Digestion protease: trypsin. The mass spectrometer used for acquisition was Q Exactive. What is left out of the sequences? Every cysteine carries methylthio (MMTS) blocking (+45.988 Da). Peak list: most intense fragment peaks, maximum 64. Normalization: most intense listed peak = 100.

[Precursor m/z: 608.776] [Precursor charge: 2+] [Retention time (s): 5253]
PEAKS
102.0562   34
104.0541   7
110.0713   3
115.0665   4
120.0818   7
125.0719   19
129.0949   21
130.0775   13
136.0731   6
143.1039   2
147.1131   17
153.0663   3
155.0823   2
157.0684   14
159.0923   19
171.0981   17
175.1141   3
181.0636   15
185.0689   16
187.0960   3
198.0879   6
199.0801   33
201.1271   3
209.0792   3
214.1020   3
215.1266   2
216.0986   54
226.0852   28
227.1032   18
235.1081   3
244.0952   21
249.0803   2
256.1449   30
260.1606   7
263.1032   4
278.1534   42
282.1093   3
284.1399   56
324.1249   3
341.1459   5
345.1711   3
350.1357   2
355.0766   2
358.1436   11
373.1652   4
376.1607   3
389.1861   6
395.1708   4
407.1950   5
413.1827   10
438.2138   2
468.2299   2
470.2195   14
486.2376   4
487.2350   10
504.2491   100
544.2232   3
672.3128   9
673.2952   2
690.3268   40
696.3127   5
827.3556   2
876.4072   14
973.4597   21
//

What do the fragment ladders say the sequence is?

Precursor neutral mass is 1215.537 Da (m/z 608.776, charge state 2+).

y series, reading in from the C-terminus, initial value water plus a proton (19.018):
y1 147.1131: +128.0953 = K
y2 278.1534: +131.0403 = M
y3 407.1950: +129.0416 = E
y4 504.2491: +97.0541 = P
y5 690.3268: +186.0777 = W
y6 876.4072: +186.0804 = W
y7 973.4597: +97.0525 = P
Difference between MH+ and the last y ion: 243.09 = possibly D + Q, or E + N, or G + W (order not shown)

Reading from the N-terminal end, the b series starts at a proton (1.007):
b2 244.0952: +243.0879 = possibly D + Q, or E + N, or G + W (order not shown)
b3 341.1459: +97.0507 = P

What the steps support is [gap 243.0879]PWWPEMK; they leave the rest open.

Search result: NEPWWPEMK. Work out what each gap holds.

NE accounts for the 243.0879 gap (calc. 243.086).
Whole peptide: calculated 1215.538 Da, measured 1215.537.

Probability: 99%
Identified fragments: 102.0562: imm(E) | 104.0541: imm(M) | 147.1131: y1 | 159.0923: imm(W) | 216.0986: a2 | 226.0852: b2-H2O | 227.1032: EP internal | 244.0952: b2 | 256.1449: PW-CO internal | 278.1534: y2 | 284.1399: PW internal | 341.1459: b3 | 345.1711: WW-CO internal | 358.1436: PEM internal | 373.1652: WW internal | 389.1861: y3-H2O | 395.1708: EPW-H2O internal | 407.1950: y3 | 413.1827: EPW internal | 470.2195: PWW internal | 486.2376: y4-H2O | 487.2350: y7++ | 504.2491: y4 | 544.2232: WPEM internal | 672.3128: y5-H2O | 673.2952: y5-NH3 | 690.3268: y5 | 696.3127: PWWPE internal | 827.3556: PWWPEM internal | 876.4072: y6 | 973.4597: y7